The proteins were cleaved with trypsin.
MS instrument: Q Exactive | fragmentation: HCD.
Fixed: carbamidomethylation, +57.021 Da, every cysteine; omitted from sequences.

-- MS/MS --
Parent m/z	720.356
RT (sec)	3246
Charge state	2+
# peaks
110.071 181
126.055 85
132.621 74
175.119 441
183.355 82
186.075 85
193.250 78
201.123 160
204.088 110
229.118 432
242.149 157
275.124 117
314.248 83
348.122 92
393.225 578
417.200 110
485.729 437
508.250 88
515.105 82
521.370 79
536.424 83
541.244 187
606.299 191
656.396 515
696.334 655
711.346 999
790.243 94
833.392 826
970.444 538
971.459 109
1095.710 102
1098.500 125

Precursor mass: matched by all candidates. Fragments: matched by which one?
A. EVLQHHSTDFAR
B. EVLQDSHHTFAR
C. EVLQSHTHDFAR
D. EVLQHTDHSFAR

EVLQHHSTDFAR (A). Per candidate, the matched b and y ions number 11 for A, 7 for B, 8 for C and 9 for D.

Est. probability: 99%
Peak labels:
H immonium	110.071
y(1)	175.119
a(2)	201.123
b(2)	229.118
LQ internal	242.149
HH internal	275.124
y(3)	393.225
y(7)^2	417.200
y(8)^2	485.729
y(4)	508.250
y(9)-NH3^2	541.244
y(10)^2	606.299
y(6)	696.334
precursor-H2O^2	711.346
y(7)	833.392
y(8)	970.444
y(9)	1098.500